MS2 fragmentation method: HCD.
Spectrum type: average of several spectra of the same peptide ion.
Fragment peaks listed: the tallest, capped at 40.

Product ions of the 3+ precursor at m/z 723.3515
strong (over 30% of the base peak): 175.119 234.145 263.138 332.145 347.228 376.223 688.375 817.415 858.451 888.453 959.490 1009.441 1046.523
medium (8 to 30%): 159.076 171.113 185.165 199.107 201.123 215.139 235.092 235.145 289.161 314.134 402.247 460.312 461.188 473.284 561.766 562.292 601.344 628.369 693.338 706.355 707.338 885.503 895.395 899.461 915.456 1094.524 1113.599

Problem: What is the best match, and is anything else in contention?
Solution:
* YRLEMSDNLSAAESQALNR: 0.99

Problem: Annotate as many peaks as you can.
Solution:
int(SA)	159.076
y1	175.119
int(LS)	201.123
y2	289.161
y3	402.247
y4	473.284
b9 2+	561.766
y5	601.344
y6	688.375
b5	693.338
y7	817.415
y8	888.453
b7	895.395
y9	959.490
b8	1009.441
y10	1046.523

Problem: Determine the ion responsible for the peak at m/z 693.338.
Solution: The peak at m/z 693.338 is the ion b5, which here means the first 5 residues (YRLEM), charge 1+.